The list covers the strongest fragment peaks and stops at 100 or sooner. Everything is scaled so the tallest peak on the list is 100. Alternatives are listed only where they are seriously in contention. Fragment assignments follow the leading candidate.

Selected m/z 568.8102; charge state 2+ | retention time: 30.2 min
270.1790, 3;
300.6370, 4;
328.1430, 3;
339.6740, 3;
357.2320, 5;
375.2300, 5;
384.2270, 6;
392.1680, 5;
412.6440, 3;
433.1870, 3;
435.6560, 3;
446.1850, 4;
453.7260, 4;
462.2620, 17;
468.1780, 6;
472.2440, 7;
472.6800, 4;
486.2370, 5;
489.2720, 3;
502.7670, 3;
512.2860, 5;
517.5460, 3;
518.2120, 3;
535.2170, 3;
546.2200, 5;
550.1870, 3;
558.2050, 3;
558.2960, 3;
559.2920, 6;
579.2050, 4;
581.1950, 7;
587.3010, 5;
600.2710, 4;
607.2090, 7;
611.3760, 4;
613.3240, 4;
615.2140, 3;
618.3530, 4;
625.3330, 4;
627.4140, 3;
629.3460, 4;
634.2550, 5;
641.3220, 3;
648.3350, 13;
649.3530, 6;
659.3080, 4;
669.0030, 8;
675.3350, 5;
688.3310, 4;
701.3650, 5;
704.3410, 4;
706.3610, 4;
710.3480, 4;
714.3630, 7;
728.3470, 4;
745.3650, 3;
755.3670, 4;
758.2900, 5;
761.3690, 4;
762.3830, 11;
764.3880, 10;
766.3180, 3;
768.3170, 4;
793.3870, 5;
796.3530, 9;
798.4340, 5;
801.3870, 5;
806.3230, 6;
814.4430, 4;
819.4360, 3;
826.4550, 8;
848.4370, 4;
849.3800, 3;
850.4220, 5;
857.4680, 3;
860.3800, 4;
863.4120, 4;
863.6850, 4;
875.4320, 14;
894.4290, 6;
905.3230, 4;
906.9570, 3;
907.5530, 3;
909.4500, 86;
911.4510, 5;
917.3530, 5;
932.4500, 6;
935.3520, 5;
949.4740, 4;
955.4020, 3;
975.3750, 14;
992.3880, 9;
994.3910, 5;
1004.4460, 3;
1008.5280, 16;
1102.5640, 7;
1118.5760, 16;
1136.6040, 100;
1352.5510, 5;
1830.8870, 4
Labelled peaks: 357.2320 b3-H2O+, 375.2300 b3+, 462.2620 y4+, 472.2440 b4-NH3+, 489.2720 b4+, 535.2170 internal-FNWS, 648.3350 y5+, 675.3350 b5+, 745.3650 b6-NH3+, 762.3830 b6+, 909.4500 y7+, 1008.5280 y8+, 1136.6040 p+
Proposed peptide: KVFNWSSRL
Reliability: near certain
Modified residues: none
Share of listed intensity explained: 39%
Bonds covered: 6 of 8
Protein match: Zinc finger protein 43 (ZNF43, P17038)
Protein positions: 237-245
Order not shown by the fragments: S7-L9

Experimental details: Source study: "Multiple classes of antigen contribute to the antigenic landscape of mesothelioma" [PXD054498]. organism=Homo sapiens. Undigested sample; no protease applied. The mass spectrometer was Bruker Daltonics timsTOF series.